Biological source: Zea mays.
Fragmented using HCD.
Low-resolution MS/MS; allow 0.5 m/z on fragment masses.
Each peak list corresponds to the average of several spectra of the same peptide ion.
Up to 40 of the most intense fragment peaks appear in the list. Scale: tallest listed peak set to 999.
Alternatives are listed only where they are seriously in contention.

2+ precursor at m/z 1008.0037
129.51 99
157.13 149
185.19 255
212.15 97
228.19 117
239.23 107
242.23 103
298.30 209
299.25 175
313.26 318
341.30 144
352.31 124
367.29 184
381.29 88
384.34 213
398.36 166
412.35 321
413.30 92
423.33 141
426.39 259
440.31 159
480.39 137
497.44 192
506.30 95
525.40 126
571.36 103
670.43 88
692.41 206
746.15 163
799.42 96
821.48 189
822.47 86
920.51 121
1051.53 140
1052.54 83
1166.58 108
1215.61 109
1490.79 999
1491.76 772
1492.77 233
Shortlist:
- ALLAGVPNLDMVESVDDEK [0.99]
Bonds covered: 10 of 18
Marked peaks:
506.30,y4
692.41,y6
821.48,y7
920.51,y8
1051.53,y9
1166.58,y10
1490.79,y13
746.15,y13++
185.19,b2
298.30,b3
426.39,b5
525.40,b6
352.31,b4-NH3
157.13,a2
341.30,a4
398.36,a5
497.44,a6
822.47,y7 isotope
1052.54,y9 isotope
1491.76,y13 isotope